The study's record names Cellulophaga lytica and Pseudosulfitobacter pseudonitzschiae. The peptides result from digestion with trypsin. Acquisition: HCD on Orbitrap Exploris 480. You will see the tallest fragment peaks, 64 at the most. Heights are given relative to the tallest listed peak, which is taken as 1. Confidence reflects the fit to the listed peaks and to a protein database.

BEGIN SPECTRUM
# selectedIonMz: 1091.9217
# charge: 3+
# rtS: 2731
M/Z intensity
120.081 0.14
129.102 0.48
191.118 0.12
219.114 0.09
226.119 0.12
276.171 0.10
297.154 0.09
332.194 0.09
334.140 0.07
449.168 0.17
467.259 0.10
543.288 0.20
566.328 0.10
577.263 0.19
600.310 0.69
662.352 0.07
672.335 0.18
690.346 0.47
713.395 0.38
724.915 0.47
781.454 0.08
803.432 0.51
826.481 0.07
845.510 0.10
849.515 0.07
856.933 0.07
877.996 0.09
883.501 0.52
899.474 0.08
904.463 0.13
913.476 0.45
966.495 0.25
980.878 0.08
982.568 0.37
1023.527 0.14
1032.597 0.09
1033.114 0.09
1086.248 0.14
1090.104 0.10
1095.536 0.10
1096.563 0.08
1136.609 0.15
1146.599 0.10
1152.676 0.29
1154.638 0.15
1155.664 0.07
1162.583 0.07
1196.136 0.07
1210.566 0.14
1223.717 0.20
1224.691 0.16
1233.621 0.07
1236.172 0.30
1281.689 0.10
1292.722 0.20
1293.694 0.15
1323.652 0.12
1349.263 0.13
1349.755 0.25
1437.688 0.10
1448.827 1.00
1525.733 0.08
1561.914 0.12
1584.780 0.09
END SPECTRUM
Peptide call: AFDDKLLYEDLNFKLPQAGIVGIIGPNGAGK
Posterior probability: 99%
PTMs: none
Chemical formula: C151H237N37O44
Precursor error: -0.4 ppm
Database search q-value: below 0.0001
Order not shown by the fragments: A1-F2, P16-Q17, G19-I20, P26-N27, G28-K31
Peaks accounted for: 1448.827 -> y16 | 600.310 -> y7 | 883.501 -> y10 | 803.432 -> b7 | 129.102 -> y1-H2O | 690.346 -> b6 | 724.915 -> y16++ | 913.476 -> b15++ | 713.395 -> y8 | 982.568 -> y11 | 1236.172 -> y24++ | 1152.676 -> y13 | 966.495 -> b8 | 1349.755 -> y26++ iso1 | 1292.722 -> y25++ | 1223.717 -> y14 | 543.288 -> y6 | 577.263 -> b5 | 672.335 -> b6-H2O | 449.168 -> b4 | 1154.638 -> y23++ | 120.081 -> F immonium | 1086.248 -> p-NH3+++ | 1210.566 -> b10 | 1349.263 -> y26++ | 904.463 -> b15-H2O++ | 1561.914 -> y17 | 191.118 -> a2 | 226.119 -> PQ internal | 1323.652 -> b11 | 276.171 -> FK internal | 1095.536 -> b9 | 845.510 -> y18++ | 566.328 -> PQAGIV internal | 1146.599 -> b20++ | 1437.688 -> b12 | 467.259 -> PQAGI internal | 297.154 -> PQA internal | 332.194 -> y4 | 219.114 -> b2 | 1032.597 -> y21++ | 980.878 -> y28+++ | 781.454 -> y17++ | 826.481 -> y9 | 334.140 -> b3 | 1196.136 -> b21++ | 662.352 -> a6 | 856.933 -> b14++